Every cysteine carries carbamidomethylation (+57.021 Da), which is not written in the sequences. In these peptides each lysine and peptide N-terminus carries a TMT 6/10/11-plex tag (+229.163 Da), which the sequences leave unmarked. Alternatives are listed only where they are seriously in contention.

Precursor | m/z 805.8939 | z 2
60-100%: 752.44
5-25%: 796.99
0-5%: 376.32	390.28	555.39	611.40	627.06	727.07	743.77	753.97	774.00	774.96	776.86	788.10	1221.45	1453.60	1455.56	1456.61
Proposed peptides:
* CP[+15.9949]NCGTHYK, probability 20%
* CPNCGTH[+15.9949]YK, probability 15%
Ion assignments for the leading candidate:
m/z 796.99: prec-H2O++
m/z 1221.45: y8
m/z 390.28: b1
m/z 376.32: y1

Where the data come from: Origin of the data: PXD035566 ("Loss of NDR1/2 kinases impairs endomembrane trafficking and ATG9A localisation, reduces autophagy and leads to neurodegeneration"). Species of origin: Mus musculus. Conditions of this sample: strain: C57BL/6J background; material: hippocampus; time: postnatal day 20; extract: total proteome (phospho-enrichment flow-through), high-pH reversed-phase fraction; tmt mix: 5 control and 5 Ndr1/2 double knockout hippocampi; fraction: high-pH fraction 4. The proteins were cleaved with trypsin. Mass spectrometer: Orbitrap Eclipse. Fragmentation method: CID. Fragment tolerance: 0.5 m/z.